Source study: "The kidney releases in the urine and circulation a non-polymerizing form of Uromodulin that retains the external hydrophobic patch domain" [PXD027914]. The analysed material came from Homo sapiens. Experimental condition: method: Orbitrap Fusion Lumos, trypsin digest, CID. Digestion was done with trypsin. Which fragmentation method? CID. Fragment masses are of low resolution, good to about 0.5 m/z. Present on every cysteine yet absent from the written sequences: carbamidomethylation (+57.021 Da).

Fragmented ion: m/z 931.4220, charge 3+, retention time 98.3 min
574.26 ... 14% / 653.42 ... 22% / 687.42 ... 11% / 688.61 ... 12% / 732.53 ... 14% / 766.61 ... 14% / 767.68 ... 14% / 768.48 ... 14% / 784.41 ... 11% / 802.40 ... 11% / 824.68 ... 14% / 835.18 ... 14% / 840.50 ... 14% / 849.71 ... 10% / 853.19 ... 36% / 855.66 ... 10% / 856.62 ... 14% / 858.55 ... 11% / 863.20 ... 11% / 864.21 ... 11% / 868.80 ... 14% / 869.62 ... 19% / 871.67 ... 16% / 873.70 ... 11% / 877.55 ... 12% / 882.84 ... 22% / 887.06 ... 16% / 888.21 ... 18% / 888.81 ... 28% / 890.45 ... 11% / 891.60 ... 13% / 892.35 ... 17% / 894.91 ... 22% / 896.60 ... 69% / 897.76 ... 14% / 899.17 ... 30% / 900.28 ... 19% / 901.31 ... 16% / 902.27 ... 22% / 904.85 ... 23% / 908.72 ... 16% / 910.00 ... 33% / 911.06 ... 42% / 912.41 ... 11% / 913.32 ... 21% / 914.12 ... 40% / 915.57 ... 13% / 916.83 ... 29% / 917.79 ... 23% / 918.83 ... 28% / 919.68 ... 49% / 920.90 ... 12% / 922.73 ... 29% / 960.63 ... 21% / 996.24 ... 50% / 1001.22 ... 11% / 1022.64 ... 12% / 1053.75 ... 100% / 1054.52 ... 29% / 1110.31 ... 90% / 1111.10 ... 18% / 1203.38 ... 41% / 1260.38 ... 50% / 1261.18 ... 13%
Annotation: 732.53 y14^2; 824.68 y16^2 +LA; 853.19 y17^2 +G; 896.60 y18^2 +S; 960.63 y19^2 +Q; 996.24 y20^2 +A; 1053.75 y21^2 +D; 1110.31 y22^2 +L; 1203.38 y23^2 +W; 1260.38 y24^2 +N; 574.26 b4; 687.42 b5 +L; 802.40 b6 +D
Peptide candidates:
1) CLNWLDAQSGLASAPVSGAGN(+0.98)HSYCR (0.85)
PTMs: deamidation on N21
Formula: C117H178N36O40S2
Precursor error: -0.0 ppm
Intensity explained: 35%
Cleavages seen: 10 of 25
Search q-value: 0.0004
Taxon: Homo sapiens
Observed mass: 2791.244 Da
Order not shown by the fragments: C1-L2, L11-A12, S13-R26